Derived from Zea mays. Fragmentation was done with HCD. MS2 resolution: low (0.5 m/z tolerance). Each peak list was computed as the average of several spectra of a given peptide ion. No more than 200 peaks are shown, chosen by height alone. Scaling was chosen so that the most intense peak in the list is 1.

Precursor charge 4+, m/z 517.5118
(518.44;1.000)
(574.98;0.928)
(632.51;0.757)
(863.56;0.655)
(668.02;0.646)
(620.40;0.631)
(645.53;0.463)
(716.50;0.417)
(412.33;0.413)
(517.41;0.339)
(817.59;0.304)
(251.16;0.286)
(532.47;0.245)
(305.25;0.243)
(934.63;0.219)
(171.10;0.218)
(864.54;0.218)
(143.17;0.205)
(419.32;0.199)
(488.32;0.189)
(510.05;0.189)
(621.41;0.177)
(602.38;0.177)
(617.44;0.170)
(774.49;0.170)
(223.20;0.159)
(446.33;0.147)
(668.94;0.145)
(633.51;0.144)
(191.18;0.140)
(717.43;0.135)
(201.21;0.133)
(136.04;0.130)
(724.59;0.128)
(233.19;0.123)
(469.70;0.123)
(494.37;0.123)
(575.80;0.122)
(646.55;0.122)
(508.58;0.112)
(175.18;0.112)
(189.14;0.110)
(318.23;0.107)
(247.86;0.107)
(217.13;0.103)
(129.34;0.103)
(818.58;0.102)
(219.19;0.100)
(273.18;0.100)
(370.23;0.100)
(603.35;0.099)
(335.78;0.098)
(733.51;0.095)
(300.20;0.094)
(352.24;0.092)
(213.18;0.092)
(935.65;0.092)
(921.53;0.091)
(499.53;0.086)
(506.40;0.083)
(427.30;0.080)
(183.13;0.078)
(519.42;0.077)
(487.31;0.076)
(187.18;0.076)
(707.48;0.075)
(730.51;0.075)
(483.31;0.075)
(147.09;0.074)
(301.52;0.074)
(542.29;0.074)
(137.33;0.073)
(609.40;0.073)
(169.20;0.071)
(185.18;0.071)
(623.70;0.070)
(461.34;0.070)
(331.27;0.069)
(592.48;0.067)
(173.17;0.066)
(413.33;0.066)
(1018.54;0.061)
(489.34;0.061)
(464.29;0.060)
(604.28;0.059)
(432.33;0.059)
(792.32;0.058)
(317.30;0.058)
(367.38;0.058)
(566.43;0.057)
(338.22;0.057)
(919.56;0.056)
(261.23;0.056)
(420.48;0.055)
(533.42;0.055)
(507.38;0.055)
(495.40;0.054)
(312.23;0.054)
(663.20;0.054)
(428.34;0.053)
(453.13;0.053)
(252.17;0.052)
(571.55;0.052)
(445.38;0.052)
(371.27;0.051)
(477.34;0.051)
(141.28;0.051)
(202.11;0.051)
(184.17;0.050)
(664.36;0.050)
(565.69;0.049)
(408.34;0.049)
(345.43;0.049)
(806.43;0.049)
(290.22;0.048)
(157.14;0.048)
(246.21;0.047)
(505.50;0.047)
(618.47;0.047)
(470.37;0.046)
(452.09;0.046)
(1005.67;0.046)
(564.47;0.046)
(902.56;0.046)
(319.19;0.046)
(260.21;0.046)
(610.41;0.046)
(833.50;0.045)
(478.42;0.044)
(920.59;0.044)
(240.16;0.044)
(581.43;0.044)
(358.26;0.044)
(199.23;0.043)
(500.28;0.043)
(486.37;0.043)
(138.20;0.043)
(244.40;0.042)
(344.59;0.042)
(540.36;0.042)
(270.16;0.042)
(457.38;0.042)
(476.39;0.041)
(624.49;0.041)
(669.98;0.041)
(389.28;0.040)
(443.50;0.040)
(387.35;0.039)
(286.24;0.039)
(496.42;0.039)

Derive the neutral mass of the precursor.
Neutral mass = 4 × (m/z − 1.00728) = 2066.018 Da.

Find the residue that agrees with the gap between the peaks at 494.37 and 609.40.
They sit 115.03 apart, and that matches aspartate (D) (residue mass 115.03).

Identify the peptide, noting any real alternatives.
HLPASNLADLPDVDDRYR (prob. 99%)

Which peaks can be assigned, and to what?
y1 175.18 | y2 338.22 | y3 494.37 | y3^2 247.86 | y4 609.40 | y6^2 412.33 | y9^2 574.98 | y10^2 632.51 | y11^2 668.02 | b2 251.16 | b4 419.32 | b5 506.40 | b6 620.40 | b7 733.51 | b9 919.56 | b2-18 233.19 | b5-18 488.32 | b6-18 602.38 | a2 223.20 | y12^2 or y5 724.59 | imm(Y) 136.04 | b4 13C 420.48 | b5-18 13C 489.34 | y3 13C 495.40 | b6 13C 621.41

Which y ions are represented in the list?
y1, y2, y3, y4, y6, y9, y10 and y11.